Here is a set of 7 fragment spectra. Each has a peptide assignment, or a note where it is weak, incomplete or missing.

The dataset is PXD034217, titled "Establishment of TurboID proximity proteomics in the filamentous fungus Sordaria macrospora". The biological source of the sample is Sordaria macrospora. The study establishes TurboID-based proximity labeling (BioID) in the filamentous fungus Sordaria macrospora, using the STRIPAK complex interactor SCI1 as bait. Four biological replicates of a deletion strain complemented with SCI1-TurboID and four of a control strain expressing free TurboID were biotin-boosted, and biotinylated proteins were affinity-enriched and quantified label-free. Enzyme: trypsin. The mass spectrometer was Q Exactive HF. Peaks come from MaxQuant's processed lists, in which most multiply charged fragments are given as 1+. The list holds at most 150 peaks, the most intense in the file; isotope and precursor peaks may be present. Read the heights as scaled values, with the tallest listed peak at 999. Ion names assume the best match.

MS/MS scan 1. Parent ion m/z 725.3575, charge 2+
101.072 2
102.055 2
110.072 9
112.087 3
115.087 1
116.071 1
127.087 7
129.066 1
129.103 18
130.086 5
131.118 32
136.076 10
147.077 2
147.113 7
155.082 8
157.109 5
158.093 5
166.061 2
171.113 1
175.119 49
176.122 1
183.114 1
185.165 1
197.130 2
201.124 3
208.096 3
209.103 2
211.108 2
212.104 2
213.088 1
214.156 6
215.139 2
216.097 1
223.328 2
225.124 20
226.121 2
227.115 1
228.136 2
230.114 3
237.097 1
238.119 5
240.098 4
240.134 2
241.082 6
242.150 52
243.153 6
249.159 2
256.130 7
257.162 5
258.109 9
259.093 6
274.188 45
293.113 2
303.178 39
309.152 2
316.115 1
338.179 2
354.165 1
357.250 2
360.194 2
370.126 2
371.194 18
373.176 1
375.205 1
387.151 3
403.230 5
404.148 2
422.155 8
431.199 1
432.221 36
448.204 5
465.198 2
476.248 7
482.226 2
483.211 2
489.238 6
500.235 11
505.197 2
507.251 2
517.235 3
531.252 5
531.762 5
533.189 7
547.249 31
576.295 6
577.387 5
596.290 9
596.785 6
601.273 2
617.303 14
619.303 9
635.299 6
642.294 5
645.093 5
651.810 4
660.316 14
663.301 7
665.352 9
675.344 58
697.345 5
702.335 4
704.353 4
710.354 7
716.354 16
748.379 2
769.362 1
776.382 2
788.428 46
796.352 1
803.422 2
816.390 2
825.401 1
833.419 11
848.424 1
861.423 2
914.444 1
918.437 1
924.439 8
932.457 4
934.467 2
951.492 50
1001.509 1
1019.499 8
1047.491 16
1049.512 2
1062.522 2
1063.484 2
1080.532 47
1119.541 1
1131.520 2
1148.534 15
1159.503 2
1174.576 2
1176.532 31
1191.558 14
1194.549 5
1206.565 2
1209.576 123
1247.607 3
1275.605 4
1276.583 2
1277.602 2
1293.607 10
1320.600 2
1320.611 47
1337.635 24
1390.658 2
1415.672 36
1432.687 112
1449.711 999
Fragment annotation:
- y1+, 175.12
- y2+, 274.19
- y3+, 403.23
- y7+, 833.42
- y10+, 1119.54
- y12+, 1293.61
- b6+, 617.30
- b6++, 309.15
- b8+, 861.42
- b10+, 1047.49
- b11+, 1176.53
- b12+, 1275.61
- y1-H2O+, 157.11
- y1-NH3+, 158.09
- y2-NH3+, 257.16
- y7-NH3+, 816.39
- y12-NH3+, 1276.58
- b2-NH3+, 227.12
- b11-NH3+, 1159.50
- a3+, 303.18
- a10+, 1019.50
- a11+, 1148.53
- a12+, 1247.61
- prec-H2O++, 716.35
- prec+, 1449.71
- imm(Q), 101.07
- imm(E), 102.06
- imm(R-NH3), 112.09
- y1+ isotope, 176.12
Likeliest peptide: RSSSAQPFGEEVR
Conf.: probable
Other possibilities: n/a
Calculated monoisotopic mass: 1448.7008 Da; Matched intensity: 53%

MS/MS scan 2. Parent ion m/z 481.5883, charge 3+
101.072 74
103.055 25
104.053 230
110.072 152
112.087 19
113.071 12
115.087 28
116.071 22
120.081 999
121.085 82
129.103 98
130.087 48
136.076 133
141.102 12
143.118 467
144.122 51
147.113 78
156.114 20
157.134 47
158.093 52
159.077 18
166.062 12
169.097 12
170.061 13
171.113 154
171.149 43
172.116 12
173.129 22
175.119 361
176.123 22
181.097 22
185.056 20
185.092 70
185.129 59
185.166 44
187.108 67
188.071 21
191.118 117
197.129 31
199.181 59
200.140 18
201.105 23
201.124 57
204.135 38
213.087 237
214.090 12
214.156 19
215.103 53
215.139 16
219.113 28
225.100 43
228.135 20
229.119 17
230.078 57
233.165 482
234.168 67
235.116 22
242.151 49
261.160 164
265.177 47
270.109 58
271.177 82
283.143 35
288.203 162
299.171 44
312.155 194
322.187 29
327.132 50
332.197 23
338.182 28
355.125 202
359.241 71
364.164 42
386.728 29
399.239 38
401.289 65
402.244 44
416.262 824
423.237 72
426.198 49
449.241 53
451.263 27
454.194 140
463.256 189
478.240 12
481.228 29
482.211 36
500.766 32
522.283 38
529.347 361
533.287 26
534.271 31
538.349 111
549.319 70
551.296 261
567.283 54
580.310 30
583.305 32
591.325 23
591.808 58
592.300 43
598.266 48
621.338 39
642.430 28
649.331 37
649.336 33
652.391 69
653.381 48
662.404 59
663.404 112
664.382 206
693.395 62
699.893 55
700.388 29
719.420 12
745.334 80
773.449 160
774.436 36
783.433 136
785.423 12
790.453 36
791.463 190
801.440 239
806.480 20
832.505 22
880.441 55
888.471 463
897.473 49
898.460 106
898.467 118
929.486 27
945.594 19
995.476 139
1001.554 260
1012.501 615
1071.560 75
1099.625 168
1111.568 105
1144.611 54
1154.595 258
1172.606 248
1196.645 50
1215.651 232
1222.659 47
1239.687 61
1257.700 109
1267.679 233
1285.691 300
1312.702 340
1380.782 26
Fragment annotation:
- y1+, 175.12
- y2+, 288.20
- y3+, 401.29
- y4+, 538.35
- y5+, 652.39
- y6+, 783.43
- y7+, 897.47
- y7++, 449.24
- y8+, 1012.50
- y9+, 1111.57
- y10++, 591.81
- b2+, 261.16
- b3+, 332.20
- y1-NH3+, 158.09
- y2-NH3+, 271.18
- y7-NH3+, 880.44
- y8-NH3+, 995.48
- a2+, 233.17
- imm(M), 104.05
- imm(H), 110.07
- imm(R-NH3), 112.09
- imm(F), 120.08
- imm(F) isotope, 121.09
- y1+ isotope, 176.12
- a2+ isotope, 234.17
Likeliest peptide: FLAVN(+0.98)NMNHILR
Conf.: probable
Other possibilities: n/a
Calculated monoisotopic mass: 1441.7500 Da; Matched intensity: 29%

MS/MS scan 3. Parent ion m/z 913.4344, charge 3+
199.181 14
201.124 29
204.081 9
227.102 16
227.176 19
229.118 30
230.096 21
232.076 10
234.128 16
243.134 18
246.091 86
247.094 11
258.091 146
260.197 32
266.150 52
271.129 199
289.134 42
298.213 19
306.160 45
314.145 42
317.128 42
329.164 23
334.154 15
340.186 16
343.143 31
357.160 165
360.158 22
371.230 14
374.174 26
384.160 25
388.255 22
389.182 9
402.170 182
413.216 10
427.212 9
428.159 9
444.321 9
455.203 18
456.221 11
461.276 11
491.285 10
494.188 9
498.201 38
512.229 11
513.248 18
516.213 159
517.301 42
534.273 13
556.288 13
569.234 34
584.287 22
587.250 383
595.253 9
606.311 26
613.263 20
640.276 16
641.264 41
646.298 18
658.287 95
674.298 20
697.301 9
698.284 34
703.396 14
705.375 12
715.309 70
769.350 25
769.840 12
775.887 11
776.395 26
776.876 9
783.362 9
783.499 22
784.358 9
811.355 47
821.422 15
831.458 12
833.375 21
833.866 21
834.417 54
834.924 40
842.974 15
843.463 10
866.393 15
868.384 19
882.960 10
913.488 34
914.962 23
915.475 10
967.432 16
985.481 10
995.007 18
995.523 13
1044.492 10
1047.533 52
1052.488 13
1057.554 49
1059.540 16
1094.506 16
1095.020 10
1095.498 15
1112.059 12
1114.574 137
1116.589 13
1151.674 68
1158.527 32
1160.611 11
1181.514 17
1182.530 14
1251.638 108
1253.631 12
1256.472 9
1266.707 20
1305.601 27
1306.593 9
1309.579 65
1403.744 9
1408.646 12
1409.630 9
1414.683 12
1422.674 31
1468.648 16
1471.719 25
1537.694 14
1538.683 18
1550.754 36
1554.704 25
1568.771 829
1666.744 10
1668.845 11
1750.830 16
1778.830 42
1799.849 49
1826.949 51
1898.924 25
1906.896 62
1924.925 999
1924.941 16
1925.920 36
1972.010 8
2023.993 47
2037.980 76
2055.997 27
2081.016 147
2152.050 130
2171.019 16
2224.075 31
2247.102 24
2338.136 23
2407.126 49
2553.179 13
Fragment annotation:
- y2+, 260.20
- y3+, 388.26
- y4+, 517.30
- y6+, 703.40
- y7+, 831.46
- y9+, 1057.55
- y10+, 1114.57
- y11+, 1251.64
- y13+, 1471.72
- y14+, 1568.77
- y15++, 834.42
- y17+, 1924.93
- y18+, 2023.99
- y19+, 2081.02
- y20+, 2152.05
- b2+, 271.13
- b3+, 402.17
- b4+, 516.21
- b5+, 587.25
- b6+, 658.29
- b7+, 715.31
- y3-NH3+, 371.23
- y14-H2O+, 1550.75
- y14-H2O++, 775.89
- b3-H2O+, 384.16
- b4-H2O+, 498.20
- b5-H2O+, 569.23
- b6-H2O+, 640.28
- b6-NH3+, 641.26
- b7-H2O+, 697.30
- b7-NH3+, 698.28
- a2+, 243.13
- a3+, 374.17
- int(VE-CO), 201.12
- int(PE), 227.10
- int(VE), 229.12
- int(PC(+57.02)-CO), 230.10
- int(MN), 246.09
- int(PC(+57.02)), 258.09
- int(NAAG), 314.15
- int(MNA), 317.13
- int(VPC(+57.02)), 357.16
- int(PGYH), 455.20
- int(PGYHG), 512.23
- int(PC(+57.02)VPGY), 674.30
- int(MN) isotope, 247.09
- y15++ isotope, 834.92
- y17+ isotope, 1925.92
Likeliest peptide: (+27.99)-EIMNAAGVPC(+57.02)VPGYHGPEQSVEQLK
Conf.: probable
Other possibilities: n/a
Calculated monoisotopic mass: 2737.2840 Da; Matched intensity: 69%

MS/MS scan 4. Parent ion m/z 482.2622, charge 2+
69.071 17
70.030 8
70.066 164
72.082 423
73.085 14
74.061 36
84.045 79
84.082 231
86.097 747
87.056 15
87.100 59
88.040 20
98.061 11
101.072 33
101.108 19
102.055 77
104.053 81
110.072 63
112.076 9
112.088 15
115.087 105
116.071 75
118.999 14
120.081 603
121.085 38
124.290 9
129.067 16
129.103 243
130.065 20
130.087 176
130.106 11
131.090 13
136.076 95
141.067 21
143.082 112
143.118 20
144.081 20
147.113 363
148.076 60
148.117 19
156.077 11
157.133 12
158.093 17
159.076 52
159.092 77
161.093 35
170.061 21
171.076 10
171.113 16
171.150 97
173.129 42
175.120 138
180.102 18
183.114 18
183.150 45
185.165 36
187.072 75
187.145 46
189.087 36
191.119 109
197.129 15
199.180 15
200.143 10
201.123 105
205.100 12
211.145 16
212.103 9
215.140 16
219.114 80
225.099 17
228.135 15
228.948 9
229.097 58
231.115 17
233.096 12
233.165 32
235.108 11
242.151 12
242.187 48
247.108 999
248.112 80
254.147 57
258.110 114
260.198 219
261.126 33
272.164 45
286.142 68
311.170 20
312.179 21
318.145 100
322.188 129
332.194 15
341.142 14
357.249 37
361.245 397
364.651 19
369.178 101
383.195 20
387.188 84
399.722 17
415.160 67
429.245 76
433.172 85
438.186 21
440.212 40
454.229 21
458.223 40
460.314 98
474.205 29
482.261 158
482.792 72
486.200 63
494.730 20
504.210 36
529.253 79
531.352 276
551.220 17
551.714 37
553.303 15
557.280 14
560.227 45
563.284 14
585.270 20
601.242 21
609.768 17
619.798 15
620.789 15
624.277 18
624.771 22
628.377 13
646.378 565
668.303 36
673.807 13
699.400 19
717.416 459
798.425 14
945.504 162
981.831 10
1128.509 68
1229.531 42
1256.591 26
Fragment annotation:
- y1+, 147.11
- y2+, 260.20
- y3+, 361.25
- y4+, 460.31
- y5+, 531.35
- y6+, 646.38
- y7+, 717.42
- b2+, 247.11
- b3+, 318.15
- b4+, 433.17
- b5+, 504.21
- y1-H2O+, 129.10
- y1-NH3+, 130.09
- y2-H2O+, 242.19
- y7-H2O+, 699.40
- b2-H2O+, 229.10
- b4-H2O+, 415.16
- b5-H2O+, 486.20
- b6-H2O+, 585.27
- a1+, 148.08
- a2+, 219.11
- prec++, 482.26
- int(AA-CO), 115.09
- int(AA), 143.08
- int(AV-CO), 143.12
- int(AD-CO), 159.08
- int(AV), 171.11
- int(VT-CO), 173.13
- int(VT-H2O), 183.11
- int(AD), 187.07
- int(TL-CO), 187.15
- int(TL-H2O), 197.13
- int(VT), 201.12
- int(TL), 215.14
- int(AAD), 258.11
- int(AVT), 272.16
- int(DAV), 286.14
- int(DAVT), 387.19
- imm(V), 72.08
- imm(T), 74.06
- imm(K-NH3), 84.08
- imm(L/I), 86.10
- imm(D), 88.04
- imm(K), 101.11
- imm(F), 120.08
- imm(V) isotope, 73.09
- imm(L/I) isotope, 87.10
- imm(F) isotope, 121.09
- y1-H2O+ isotope, 130.11
- y1-NH3+ isotope, 131.09
- y1+ isotope, 148.12
- b2+ isotope, 248.11
Likeliest peptide: (+27.99)-FAADAVTLK
Conf.: possible
Other possibilities: n/a

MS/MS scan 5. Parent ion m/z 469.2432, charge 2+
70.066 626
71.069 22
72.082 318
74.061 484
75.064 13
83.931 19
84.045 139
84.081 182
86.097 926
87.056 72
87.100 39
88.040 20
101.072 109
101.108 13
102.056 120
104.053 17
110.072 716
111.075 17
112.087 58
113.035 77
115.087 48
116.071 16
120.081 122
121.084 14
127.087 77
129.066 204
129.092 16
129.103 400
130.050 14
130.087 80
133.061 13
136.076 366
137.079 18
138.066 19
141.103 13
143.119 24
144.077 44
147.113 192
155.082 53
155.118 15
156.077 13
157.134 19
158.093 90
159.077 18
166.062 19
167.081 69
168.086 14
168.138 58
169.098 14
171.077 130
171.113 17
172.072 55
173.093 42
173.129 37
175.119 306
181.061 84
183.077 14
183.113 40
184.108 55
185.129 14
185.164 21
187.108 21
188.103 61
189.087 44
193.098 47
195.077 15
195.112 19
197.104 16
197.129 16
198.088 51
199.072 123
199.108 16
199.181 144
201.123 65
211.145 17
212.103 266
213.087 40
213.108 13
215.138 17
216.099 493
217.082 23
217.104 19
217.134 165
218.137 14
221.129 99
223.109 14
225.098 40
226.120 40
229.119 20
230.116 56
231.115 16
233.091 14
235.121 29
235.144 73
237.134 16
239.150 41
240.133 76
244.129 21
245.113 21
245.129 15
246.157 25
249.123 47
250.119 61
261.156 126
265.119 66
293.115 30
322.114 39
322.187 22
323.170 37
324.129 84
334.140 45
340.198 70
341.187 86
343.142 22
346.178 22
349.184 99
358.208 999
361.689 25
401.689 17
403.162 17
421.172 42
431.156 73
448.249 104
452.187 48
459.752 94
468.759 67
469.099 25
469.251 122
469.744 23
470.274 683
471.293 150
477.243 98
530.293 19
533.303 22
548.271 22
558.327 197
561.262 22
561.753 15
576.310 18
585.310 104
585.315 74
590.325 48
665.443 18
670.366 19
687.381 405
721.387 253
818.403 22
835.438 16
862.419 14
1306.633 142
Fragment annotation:
- y1+, 147.11
- y2+, 261.16
- y3+, 358.21
- y4+, 471.29
- y5+, 558.33
- y6+, 721.39
- y7+, 835.44
- b2+, 216.10
- y1-H2O+, 129.10
- y1-NH3+, 130.09
- y2-NH3+, 244.13
- y3-H2O+, 340.20
- y3-NH3+, 341.19
- y7-NH3+, 818.40
- b2-H2O+, 198.09
- b2-NH3+, 199.07
- b5-H2O+, 561.26
- a1+, 74.06
- a2+, 188.10
- int(SL-CO), 173.13
- int(SL-H2O), 183.11
- int(PN-CO), 184.11
- int(SL), 201.12
- int(LP), 211.15
- int(PN), 212.10
- imm(P), 70.07
- imm(K-NH3), 84.08
- imm(L/I), 86.10
- imm(N), 87.06
- imm(K), 101.11
- imm(Y), 136.08
- imm(P) isotope, 71.07
- a1+ isotope, 75.06
- imm(L/I) isotope, 87.10
- imm(Y) isotope, 137.08
- int(PN) isotope, 213.11
- b2+ isotope, 217.10
Likeliest peptide: TNYSLPNK as its M+1 isotope
Conf.: confident
Other possibilities: n/a
Calculated monoisotopic mass: 935.4712 Da; Matched intensity: 47%

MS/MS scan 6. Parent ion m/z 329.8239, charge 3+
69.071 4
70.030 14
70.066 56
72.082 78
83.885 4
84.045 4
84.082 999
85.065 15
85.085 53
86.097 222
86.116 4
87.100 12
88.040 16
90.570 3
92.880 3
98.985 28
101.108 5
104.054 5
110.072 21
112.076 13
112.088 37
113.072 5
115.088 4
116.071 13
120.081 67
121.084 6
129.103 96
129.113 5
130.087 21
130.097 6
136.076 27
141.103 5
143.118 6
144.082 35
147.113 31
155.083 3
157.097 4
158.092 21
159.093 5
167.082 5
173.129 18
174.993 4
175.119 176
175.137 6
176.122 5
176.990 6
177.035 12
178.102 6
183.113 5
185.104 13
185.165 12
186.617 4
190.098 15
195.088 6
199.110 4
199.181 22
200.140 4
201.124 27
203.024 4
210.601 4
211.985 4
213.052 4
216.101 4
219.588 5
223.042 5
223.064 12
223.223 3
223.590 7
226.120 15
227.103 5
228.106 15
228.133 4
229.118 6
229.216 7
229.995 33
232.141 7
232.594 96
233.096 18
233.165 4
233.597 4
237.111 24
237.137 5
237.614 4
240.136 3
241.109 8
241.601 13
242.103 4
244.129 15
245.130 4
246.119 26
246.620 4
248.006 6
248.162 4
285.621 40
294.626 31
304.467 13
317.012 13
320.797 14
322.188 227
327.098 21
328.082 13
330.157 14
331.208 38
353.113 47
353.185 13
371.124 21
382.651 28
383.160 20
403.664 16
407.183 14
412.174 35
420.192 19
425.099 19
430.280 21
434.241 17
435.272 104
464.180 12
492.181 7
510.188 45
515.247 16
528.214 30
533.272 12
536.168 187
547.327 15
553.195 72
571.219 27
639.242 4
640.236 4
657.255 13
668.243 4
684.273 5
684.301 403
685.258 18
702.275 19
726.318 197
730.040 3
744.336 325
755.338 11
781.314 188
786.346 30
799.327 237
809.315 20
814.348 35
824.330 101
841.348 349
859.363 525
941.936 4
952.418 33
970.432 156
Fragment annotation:
- y1+, 175.12
- y6+, 859.36
- b2++, 129.10
- b4+, 533.27
- b5+, 684.30
- y1-NH3+, 158.09
- y6-H2O+, 841.35
- a1+, 101.11
- imm(E-H2O), 84.05
- imm(K-NH3), 84.08
- imm(M), 104.05
- imm(R-NH3), 112.09
- imm(R), 129.11
- imm(K-NH3) isotope, 85.09
- y1+ isotope, 176.12
Likeliest peptide: KKM(+15.99)EEER with a sodium ion in place of a proton (+21.982 Da); the site is not settled
Conf.: possible
Other possibilities: n/a

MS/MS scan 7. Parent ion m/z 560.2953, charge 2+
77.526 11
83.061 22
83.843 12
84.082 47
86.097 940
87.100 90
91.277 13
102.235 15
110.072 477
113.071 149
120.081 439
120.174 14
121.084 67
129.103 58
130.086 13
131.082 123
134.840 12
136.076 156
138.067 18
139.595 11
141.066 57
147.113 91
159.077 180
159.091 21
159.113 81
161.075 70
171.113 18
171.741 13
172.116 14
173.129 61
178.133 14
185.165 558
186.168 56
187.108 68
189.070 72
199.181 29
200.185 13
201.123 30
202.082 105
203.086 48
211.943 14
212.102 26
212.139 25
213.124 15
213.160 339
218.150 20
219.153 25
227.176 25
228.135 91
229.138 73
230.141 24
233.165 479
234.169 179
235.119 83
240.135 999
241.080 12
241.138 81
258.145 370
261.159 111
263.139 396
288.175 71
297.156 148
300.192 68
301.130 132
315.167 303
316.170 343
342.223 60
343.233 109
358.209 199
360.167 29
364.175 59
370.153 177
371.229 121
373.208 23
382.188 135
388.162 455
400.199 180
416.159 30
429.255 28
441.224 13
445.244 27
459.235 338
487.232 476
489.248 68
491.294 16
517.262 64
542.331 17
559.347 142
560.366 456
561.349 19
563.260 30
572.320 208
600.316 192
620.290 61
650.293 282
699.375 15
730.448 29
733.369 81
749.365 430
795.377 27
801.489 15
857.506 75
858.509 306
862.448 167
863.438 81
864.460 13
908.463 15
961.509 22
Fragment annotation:
- y2+, 263.14
- y3+, 400.20
- y4+, 563.26
- y5+, 650.29
- y6+, 749.37
- y7+, 862.45
- y8+, 961.51
- b2+, 159.08
- b3+, 258.15
- b4+, 371.23
- y3-H2O+, 382.19
- b2-H2O+, 141.07
- b3-H2O+, 240.14
- a2+, 131.08
- a4+, 343.23
- int(SV-CO), 159.11
- int(VI-CO), 185.17
- int(SV), 187.11
- int(VI), 213.16
- int(HP), 235.12
- int(SVI), 300.19
- int(YH), 301.13
- int(SYH-H2O), 370.15
- int(SYH), 388.16
- int(VSYH), 487.23
- imm(L/I), 86.10
- imm(H), 110.07
- imm(F), 120.08
- imm(Y), 136.08
- imm(L/I) isotope, 87.10
- imm(F) isotope, 121.08
- int(VI-CO) isotope, 186.17
- b3-H2O+ isotope, 241.14
Likeliest peptide: ASVIVSYHPF
Conf.: confident
Other possibilities: n/a
Calculated monoisotopic mass: 1118.5760 Da; Matched intensity: 59%